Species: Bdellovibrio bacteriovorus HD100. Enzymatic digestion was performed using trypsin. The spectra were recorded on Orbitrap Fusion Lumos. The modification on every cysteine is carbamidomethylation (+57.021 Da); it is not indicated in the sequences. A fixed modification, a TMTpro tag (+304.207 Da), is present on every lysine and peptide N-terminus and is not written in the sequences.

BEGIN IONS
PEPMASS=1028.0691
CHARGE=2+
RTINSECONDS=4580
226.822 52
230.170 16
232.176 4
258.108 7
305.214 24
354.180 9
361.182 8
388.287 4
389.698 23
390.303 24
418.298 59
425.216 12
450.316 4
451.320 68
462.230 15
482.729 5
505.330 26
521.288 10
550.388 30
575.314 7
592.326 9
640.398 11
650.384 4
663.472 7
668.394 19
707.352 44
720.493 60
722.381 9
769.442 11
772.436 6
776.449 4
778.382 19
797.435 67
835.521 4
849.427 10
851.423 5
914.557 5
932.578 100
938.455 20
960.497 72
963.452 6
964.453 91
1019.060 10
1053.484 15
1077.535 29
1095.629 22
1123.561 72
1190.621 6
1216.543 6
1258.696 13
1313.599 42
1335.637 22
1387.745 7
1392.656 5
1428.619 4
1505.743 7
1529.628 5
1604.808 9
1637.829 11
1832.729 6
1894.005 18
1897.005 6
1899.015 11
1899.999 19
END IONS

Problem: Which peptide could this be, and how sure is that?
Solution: ISYEYYPDGLVK
Match probability: 0.99
Close rivals: none in contention

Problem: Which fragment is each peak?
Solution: y1 451.320, y2 550.388, y3 663.472, y4 720.493, y5 835.521, y6 932.578, y7 1095.629, y8 1258.696, y9 1387.745, y11 1637.829, b1 418.298, b2 505.330, b3 668.394, b4 797.435, b5 960.497, b6 1123.561, b8 1335.637, b9 1392.656, b10 1505.743, b11 1604.808, y6-H2O 914.557, b3-H2O 650.384, a1 390.303, a3 640.398, a4 769.442, precursor-H2O^2 1019.060, tag ion 305.214

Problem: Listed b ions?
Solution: b1, b2, b3, b4, b5, b6, b8, b9, b10 and b11.

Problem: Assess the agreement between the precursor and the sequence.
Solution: The mass error is +0.7 ppm, as the calculated m/z is 1028.0683.